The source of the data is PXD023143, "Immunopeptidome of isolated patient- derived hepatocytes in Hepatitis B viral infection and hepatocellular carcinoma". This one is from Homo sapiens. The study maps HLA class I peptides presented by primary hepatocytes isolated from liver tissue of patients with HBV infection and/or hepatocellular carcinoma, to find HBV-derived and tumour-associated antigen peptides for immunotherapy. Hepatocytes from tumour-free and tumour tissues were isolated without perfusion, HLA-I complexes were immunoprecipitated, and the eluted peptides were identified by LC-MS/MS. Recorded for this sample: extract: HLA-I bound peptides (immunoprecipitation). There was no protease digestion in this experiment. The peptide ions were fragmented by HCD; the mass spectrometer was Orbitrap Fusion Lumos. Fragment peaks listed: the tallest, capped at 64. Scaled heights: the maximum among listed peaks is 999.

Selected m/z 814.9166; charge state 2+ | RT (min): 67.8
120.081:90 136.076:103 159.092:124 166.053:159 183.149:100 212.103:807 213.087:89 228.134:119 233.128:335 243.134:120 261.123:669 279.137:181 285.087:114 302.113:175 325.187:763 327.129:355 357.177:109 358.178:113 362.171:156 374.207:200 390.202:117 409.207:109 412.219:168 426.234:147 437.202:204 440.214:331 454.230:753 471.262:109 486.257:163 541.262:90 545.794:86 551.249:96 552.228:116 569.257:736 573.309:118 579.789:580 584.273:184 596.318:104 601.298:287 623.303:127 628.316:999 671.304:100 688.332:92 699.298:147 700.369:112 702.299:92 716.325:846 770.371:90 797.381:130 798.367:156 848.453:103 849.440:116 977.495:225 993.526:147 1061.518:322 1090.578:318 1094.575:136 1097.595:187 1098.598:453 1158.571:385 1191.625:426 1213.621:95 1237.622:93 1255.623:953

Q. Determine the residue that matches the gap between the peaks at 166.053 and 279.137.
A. The gap amounts to 113.084; the matching residue is leucine or isoleucine (L/I) at residue mass 113.084.

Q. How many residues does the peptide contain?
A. Residues: 14.

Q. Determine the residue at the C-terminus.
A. Methionine, symbol M.

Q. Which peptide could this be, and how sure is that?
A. YPIPPPDAKELELM(ox)
Est. probability: 99%

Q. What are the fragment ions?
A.
166.05 → y1
279.14 → y2
849.44 → y7
1061.52 → y9
1158.57 → y10
579.79 → y10++
1255.62 → y11
628.32 → y11++
261.12 → b2
374.21 → b3
471.26 → b4
1094.58 → y10-CH4SO
1191.63 → y11-CH4SO
1237.62 → y11-H2O
596.32 → y11-CH4SO++
233.13 → a2
412.22 → int(PDAK)
541.26 → int(PDAKE)
136.08 → Y immonium

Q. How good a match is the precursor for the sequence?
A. Referenced to the computed m/z of 814.9156, the error is +1.2 ppm.

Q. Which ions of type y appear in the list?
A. y1, y2, y7, y9, y10 and y11.